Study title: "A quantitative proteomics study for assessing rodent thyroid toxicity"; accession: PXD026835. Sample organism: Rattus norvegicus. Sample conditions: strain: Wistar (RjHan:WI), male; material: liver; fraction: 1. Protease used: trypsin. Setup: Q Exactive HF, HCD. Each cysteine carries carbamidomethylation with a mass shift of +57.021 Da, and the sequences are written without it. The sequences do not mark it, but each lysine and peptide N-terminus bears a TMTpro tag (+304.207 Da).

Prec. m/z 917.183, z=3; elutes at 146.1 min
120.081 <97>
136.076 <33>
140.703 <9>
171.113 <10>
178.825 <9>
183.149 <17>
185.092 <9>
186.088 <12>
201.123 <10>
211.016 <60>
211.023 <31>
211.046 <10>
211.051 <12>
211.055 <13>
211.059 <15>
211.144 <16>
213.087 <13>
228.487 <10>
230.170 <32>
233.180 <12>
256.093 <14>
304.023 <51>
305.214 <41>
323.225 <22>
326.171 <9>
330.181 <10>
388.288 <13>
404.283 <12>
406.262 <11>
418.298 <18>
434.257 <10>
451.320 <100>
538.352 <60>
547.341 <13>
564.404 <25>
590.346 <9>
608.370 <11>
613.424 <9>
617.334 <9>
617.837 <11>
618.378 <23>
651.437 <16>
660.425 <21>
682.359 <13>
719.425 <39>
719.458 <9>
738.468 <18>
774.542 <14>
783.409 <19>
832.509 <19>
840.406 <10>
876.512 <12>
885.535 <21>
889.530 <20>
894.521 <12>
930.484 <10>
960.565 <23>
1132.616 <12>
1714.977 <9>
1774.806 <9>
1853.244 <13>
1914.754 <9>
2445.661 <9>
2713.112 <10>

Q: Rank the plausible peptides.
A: VVDTLGAGDTFNASVIFSLSK - confident

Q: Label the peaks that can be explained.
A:
120.081	imm(F)
186.088	internal-GAG
305.214	tag ion
404.283	b1
451.320	y1
538.352	y2
618.378	b3
651.437	y3
719.425	b4
738.468	y4
832.509	b5
885.535	y5
889.530	b6
960.565	b7
1132.616	b9